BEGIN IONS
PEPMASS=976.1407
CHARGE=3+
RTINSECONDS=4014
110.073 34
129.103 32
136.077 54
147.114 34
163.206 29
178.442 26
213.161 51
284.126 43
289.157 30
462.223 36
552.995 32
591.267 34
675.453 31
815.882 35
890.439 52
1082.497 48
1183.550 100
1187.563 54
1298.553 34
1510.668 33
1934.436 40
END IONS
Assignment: TSEFLHETLEESNLITYNTIEN[Deamidated]AEK, 85%
Chemical formula: C127H196N30O49 | Matched intensity: 54% | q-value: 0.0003 | Taxon: Saccharomyces cerevisiae | Order not shown by the fragments: T1-E10, E11-L14, Y17-I20, N22-E24
Peak assignments: 110.073 is Imm-H, 129.103 is y1-H2O, 136.077 is Imm-Y, 147.114 is y1, 462.223 is y4, 591.267 is y5, 815.882 is b14²⁺, 1082.497 is y9, 1183.550 is y10, 1187.563 is b10

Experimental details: Organism(s): Saccharomyces cerevisiae. Experimental condition: material: mitochondria; genotype: wild type; method: Orbitrap Exploris 480, DDA positive mode. The digest was prepared with trypsin. Fragmented using HCD.